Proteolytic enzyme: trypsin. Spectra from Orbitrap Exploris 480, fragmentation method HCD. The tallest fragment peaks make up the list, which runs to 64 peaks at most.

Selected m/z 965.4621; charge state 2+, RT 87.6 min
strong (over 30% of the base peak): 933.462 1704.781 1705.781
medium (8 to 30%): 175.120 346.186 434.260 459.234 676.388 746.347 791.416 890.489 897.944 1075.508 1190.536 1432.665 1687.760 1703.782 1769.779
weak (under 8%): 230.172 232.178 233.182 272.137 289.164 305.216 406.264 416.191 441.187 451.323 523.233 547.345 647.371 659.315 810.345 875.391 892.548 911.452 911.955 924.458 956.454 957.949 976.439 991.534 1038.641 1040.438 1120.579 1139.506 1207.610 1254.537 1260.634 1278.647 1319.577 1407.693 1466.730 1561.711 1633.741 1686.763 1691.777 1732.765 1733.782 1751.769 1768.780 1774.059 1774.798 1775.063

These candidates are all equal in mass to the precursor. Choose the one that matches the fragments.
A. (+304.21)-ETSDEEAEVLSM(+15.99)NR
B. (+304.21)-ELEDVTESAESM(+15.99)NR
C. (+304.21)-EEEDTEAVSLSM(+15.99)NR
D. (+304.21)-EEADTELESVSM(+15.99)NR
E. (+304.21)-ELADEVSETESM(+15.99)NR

B ((+304.21)-ELEDVTESAESM(+15.99)NR).

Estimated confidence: 99%
Ion assignments: 175.120 y1+, 289.164 y2+, 523.233 y4+, 810.345 y7+, 1040.438 y9+, 1139.506 y10+, 1254.537 y11+, 434.260 b1+, 547.345 b2+, 676.388 b3+, 791.416 b4+, 890.489 b5+, 991.534 b6+, 1120.579 b7+, 1207.610 b8+, 1278.647 b9+, 1407.693 b10+, 272.137 y2-NH3+, 459.234 y4-CH4SO+, 659.315 y6-CH4SO+, 746.347 y7-CH4SO+, 875.391 y8-CH4SO+, 976.439 y9-CH4SO+, 1075.508 y10-CH4SO+, 1190.536 y11-CH4SO+, 1319.577 y12-CH4SO+, 1432.665 y13-CH4SO+, 1260.634 b9-H2O+, 406.264 a1+, 933.462 parent-CH4SO++, 956.454 parent-H2O++, 305.216 intact tag